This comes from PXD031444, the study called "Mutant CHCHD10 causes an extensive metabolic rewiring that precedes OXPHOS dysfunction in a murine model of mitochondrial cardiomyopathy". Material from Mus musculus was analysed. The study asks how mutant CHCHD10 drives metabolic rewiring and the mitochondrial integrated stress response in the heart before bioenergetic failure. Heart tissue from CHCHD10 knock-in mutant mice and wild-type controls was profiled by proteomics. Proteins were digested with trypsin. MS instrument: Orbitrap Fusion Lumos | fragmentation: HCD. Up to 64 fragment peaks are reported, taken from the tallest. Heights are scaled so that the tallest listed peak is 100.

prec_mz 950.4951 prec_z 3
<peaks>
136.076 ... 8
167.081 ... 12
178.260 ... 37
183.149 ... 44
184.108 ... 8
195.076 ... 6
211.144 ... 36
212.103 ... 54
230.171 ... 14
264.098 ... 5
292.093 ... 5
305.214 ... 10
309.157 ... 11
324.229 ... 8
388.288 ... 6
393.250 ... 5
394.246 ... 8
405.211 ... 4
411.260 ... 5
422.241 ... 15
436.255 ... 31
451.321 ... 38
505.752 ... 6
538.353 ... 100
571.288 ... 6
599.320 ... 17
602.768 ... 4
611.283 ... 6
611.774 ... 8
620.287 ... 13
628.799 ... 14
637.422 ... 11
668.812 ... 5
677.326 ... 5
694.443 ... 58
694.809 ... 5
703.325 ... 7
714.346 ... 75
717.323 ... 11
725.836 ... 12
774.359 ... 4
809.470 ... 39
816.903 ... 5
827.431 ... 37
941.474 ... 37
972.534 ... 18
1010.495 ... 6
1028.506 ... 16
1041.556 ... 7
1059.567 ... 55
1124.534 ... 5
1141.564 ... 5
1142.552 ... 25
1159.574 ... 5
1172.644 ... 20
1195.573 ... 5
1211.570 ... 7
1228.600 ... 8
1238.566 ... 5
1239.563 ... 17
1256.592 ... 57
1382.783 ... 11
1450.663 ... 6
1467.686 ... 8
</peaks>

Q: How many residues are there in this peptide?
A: Number of residues: 20.

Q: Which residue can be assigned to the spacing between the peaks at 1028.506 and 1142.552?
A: Here the gap is 114.046, a match for asparagine (N) with its residue mass of 114.043.

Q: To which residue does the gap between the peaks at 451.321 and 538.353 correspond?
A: A gap of 87.032 fits serine (S), residue mass 87.032.

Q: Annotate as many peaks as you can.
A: 451.321 is y1 +K[TMTpro], 538.353 is y2 +S, 637.422 is y3 +V, 694.443 is y4 +G, 809.470 is y5 +D, 972.534 is y6 +Y, 1059.567 is y7 +S, 1172.644 is y8 +I, 1382.783 is y10 +PI, 436.255 is b1 +[TMTpro]-M, 599.320 is b2 +Y, 714.346 is b3 +D, 827.431 is b4 +L, 941.474 is b5 +N, 1028.506 is b6 +S, 1142.552 is b7 +N, 1256.592 is b8 +N, 1467.686 is b10 +PN, 1041.556 is y7-H2O, 1010.495 is b6-H2O, 1124.534 is b7-H2O, 1239.563 is b8-NH3, 1450.663 is b10-NH3, 1228.600 is a8, 183.149 is int PI-CO, 184.108 is int NP-CO, 211.144 is int PI, 212.103 is int NP, 309.157 is int PNP, 324.229 is int PII, 411.260 is int PIIS, 422.241 is int PNPI, 136.076 is immonium Y, 305.214 is cleaved tag

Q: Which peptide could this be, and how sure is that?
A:
* [TMTpro]-MYDLNSNNPNPIISYDGVSK[TMTpro], probability 0.99

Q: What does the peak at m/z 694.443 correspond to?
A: The peak at m/z 694.443 comes from y4, that is, the last 4 residues (GVSK), charge 1+.

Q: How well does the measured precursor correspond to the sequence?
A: Calculation gives m/z 950.4927, hence an error of +2.5 ppm.

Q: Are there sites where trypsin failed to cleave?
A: There are none.

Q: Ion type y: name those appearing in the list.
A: y1, y2, y3, y4, y5, y6, y7, y8 and y10.